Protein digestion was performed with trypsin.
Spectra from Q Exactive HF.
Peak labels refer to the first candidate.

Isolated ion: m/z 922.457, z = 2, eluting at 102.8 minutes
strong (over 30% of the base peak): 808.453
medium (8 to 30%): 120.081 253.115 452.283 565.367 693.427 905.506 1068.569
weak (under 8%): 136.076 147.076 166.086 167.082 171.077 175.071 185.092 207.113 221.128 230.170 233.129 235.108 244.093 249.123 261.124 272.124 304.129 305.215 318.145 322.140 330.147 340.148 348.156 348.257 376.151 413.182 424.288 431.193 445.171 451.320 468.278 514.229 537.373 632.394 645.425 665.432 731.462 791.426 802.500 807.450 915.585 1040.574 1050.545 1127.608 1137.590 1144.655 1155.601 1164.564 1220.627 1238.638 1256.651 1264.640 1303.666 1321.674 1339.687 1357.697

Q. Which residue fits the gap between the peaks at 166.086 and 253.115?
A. For a gap of 87.029, the match is serine (S), with residue mass 87.032.

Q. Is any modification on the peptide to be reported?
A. Yes (a TMTpro tag on the N-terminus).

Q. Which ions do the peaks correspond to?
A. [(166.086, "y_1 +F"), (253.115, "y_2 +S"), (340.148, "y_3 +S"), (452.283, "b_1 +(tmtpro)-F"), (565.367, "b_2 +L"), (693.427, "b_3 +Q"), (808.453, "b_4 +D"), (905.506, "b_5 +P"), (1068.569, "b_6 +Y"), (1155.601, "b_7 +S"), (1256.651, "b_8 +T"), (1357.697, "b_9 +T"), (235.108, "y_2-H2O"), (322.140, "y_3-H2O"), (791.426, "b_4-NH3"), (1137.590, "b_7-H2O"), (1238.638, "b_8-H2O"), (1339.687, "b_9-H2O"), (424.288, "a_1"), (537.373, "a_2"), (665.432, "a_3"), (1040.574, "a_6"), (1127.608, "a_7"), (147.076, "SS-CO internal"), (175.071, "SS internal"), (221.128, "TF-CO internal"), (233.129, "PY-CO internal"), (244.093, "QD internal"), (249.123, "TF internal"), (261.124, "PY internal"), (330.147, "PYS-H2O internal"), (348.156, "PYS internal"), (376.151, "DPY internal"), (120.081, "Imm-F"), (136.076, "Imm-Y"), (305.215, "intact tag")]

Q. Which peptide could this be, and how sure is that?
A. (tmtpro)-FLQDPYSTTFSSF
P(correct): 99%

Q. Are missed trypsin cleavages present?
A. Missed cleavages: none.

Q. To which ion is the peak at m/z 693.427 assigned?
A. m/z 693.427 is assigned as b_3, that is, the first 3 residues (FLQ), charge 1+.

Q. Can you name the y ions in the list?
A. y1, y2 and y3.